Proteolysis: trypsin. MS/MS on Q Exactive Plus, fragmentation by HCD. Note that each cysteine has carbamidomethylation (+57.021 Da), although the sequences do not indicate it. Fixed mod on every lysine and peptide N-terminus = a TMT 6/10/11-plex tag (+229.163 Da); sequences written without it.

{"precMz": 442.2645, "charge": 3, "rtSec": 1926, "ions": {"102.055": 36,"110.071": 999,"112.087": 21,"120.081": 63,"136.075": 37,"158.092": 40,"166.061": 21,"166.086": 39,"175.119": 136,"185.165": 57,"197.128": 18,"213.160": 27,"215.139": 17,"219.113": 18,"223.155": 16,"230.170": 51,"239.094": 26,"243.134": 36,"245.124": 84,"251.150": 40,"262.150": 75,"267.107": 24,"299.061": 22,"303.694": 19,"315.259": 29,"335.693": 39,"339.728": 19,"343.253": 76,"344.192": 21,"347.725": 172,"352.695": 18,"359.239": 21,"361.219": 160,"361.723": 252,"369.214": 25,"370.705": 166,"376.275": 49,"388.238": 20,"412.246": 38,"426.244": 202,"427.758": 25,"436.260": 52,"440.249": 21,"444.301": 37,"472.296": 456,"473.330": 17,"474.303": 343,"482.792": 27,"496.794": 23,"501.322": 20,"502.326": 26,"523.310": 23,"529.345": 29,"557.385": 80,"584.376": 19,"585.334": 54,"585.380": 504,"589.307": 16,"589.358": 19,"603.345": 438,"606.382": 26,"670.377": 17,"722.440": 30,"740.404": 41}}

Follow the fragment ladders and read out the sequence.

The neutral mass of the precursor (m/z 442.2645, 3+) is 1323.772 Da.

Take water plus a proton (19.018) as the start and read the y series from the C-terminus:
y1 175.119: +156.101 = R
y2 262.150: +87.031 = S
y3 361.219: +99.069 = V
y4 474.303: +113.084 = L/I
y5 603.345: +129.042 = E
y6 740.404: +137.059 = H
What remains between the final y ion and the whole peptide (MH+)? 584.37 = residues not identified by this step

b series, N-terminal residue first, counted from a proton (1.007):
b1 343.253: +342.246 = L/I with the terminal +229.16
b2 472.296: +129.043 = E
b3 585.380: +113.084 = L/I
b4 722.440: +137.060 = H

The matching sequence is IELHELVSR, which has a calculated mass of 1323.771 Da. Telling L from I takes more than these masses.

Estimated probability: 99%
Explained peaks:
  102.055 E immonium
  110.071 H immonium
  112.087 R-NH3 immonium
  158.092 y1-NH3
  175.119 y1
  185.165 internal-LV-CO
  213.160 internal-LV
  215.139 internal-EL-CO
  223.155 internal-LH-CO
  230.170 tag ion
  243.134 internal-EL
  245.124 y2-NH3
  251.150 internal-LH
  262.150 y2
  267.107 internal-HE
  315.259 a1
  343.253 b1
  344.192 y3-NH3
  361.219 y3
  361.723 b4(2+)
  370.705 y6(2+)
  426.244 b5(2+)
  436.260 parent-H2O(3+)
  444.301 a2
  472.296 b2
  474.303 y4
  523.310 b7-H2O(2+)
  557.385 a3
  585.334 y5-H2O
  585.380 b3
  603.345 y5
  722.440 b4
  740.404 y6